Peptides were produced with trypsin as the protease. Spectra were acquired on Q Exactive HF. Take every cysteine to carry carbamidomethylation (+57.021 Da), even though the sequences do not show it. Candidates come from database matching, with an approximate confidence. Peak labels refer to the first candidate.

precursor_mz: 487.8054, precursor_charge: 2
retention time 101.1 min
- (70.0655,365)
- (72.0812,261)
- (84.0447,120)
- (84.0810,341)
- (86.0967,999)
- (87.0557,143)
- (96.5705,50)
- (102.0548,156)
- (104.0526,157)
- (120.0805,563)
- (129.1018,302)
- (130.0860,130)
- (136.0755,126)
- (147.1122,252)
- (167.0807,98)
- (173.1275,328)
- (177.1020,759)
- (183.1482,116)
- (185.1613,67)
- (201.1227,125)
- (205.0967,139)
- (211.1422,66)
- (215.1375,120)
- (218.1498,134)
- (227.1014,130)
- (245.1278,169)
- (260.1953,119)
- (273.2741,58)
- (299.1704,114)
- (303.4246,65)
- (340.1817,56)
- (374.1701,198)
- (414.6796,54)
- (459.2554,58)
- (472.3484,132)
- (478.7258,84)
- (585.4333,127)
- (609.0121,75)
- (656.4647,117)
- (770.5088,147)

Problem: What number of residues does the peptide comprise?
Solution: The peptide has 9 residues.

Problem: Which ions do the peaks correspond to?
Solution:
y1 +K: 147.1122
y2 +L: 260.1953
y4 +VL: 472.3484
y5 +I: 585.4333
y6 +A: 656.4647
y7 +N: 770.5088
b2 +GF: 205.0967
y1-H2O: 129.1018
y1-NH3: 130.0860
a2: 177.1020
internal NAI: 299.1704
imm. V: 72.0812
imm. K-NH3: 84.0810
imm. L/I: 86.0967
imm. N: 87.0557
imm. F: 120.0805

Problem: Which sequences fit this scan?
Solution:
#1 GFNAIVLLK [firm]

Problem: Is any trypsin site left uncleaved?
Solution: Zero missed sites.

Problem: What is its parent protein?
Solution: N-acetylmuramoyl-L-alanine amidase (BATR1942_06515, A0ABM5LWM4), residues 210 to 218.

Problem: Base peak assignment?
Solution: m/z 86.0967 is imm. L/I: the immonium ion of leucine or isoleucine.

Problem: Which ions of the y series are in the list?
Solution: y1, y2, y4, y5, y6 and y7.